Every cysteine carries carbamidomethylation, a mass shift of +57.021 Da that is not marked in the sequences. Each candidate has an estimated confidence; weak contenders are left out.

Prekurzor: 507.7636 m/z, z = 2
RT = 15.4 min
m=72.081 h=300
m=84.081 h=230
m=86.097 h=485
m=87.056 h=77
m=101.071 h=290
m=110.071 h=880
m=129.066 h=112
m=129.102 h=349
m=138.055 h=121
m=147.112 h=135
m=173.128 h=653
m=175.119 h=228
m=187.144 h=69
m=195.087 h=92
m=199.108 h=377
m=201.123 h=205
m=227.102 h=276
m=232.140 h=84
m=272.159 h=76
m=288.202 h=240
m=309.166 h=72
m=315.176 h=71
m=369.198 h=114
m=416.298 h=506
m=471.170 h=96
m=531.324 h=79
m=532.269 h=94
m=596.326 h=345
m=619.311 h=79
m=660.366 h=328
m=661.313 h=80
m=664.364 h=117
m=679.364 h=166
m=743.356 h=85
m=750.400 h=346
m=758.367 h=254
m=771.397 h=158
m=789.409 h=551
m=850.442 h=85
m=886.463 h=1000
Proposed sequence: GAPEEDLRK
Match confidence: 90%
Modified residues: none | Explained intensity: 44% | Bonds covered: 6 of 8
Annotated peaks:
84.081 imm. K-NH3
86.097 imm. L/I
101.071 a2
129.066 b2
129.102 y1-H2O
147.112 y1
416.298 y3
471.170 int(PEED)
531.324 y4
660.366 y5
771.397 y6-H2O
789.409 y6
886.463 y7
Apparently also in the isolation window: SIAM[Oxidation]GGIHGR/2 at m/z 507.76, with y1 175.119, b2 201.123, y2 232.140, b3 272.159, y3 369.198, y6 596.326, y7 743.356

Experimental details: Organism of origin: Schistosoma mansoni. Conditions of this sample: material: male head; time: adult, 45 days after mouse infection; sex: male. Digestion was done with trypsin.